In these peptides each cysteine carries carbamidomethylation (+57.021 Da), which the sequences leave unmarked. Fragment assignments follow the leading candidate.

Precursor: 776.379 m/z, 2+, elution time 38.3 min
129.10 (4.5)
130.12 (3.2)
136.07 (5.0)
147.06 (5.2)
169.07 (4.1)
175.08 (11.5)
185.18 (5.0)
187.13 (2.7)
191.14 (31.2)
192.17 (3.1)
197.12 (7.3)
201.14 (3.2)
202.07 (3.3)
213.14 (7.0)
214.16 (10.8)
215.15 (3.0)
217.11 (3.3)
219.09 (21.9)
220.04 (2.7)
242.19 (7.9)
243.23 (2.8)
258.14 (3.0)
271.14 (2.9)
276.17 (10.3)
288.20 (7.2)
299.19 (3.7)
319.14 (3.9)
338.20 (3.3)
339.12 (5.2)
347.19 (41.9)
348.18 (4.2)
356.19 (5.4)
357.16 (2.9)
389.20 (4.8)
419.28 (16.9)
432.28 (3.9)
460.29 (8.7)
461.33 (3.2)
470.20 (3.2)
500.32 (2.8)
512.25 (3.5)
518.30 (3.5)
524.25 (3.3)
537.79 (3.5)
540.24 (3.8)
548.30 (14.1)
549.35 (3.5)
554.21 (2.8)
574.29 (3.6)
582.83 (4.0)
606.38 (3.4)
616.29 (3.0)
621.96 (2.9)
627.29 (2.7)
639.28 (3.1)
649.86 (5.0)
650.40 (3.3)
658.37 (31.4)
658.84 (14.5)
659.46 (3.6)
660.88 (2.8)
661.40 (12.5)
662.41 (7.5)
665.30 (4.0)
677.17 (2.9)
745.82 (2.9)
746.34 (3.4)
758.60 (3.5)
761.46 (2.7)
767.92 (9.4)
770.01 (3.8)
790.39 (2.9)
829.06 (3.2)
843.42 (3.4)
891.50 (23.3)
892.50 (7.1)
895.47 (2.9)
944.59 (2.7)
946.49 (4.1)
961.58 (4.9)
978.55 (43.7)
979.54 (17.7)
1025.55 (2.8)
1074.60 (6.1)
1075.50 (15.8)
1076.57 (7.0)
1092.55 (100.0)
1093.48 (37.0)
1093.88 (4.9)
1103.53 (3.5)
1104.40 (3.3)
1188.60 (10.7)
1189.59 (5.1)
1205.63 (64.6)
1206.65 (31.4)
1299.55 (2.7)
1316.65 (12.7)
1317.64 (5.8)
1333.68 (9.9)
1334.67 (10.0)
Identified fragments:
175.08	y1
191.14	a2
201.14	b2-H2O
219.09	b2
288.20	y2
319.14	a3
347.19	b3
419.28	y3
432.28	a4
460.29	b4
461.33	b4 isotope
548.30	y4
549.35	y4 isotope
574.29	b5
658.37	y11-H2O²⁺
661.40	y5 or b6
891.50	y7
892.50	y7 isotope
978.55	y8
979.54	y8 isotope
1074.60	y9-H2O
1075.50	y9-NH3
1076.57	y9-NH3 isotope
1092.55	y9
1093.48	y9 isotope
1188.60	y10-NH3
1189.59	y10-NH3 isotope
1205.63	y10
1206.65	y10 isotope
1316.65	y11-NH3
1317.64	y11-NH3 isotope
1333.68	y11
1334.67	y11 isotope
Potential peptides:
  AFQLNSDDLEMLR: 0.99
Modifications: none | Formula: C66H106N18O23S | Calculated monoisotopic mass: 1550.7399 Da | Backbone bonds with an ion: 9 of 12 | Source protein: TPR repeat-containing protein (Nmar_0468, A9A178) | Location: 65-77 | Protein's organism: Nitrosopumilus maritimus | Neutral mass: 1550.743 Da | Residues the ladder does not order: A1-F2, D7-L9

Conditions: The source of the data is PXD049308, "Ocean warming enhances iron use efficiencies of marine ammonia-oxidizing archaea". Sampled organism(s): Nitrosopumilus maritimus SCM1. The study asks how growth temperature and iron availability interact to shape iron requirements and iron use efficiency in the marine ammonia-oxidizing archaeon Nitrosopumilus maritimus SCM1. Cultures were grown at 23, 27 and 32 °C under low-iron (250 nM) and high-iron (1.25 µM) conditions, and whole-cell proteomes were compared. Sample details: strain: SCM1; material: whole cells; medium: trace metal clean medium with 1 mM ammonia. Digested with trypsin. Source instrument: Orbitrap Fusion. Expect fragment mass errors of up to 0.5 m/z.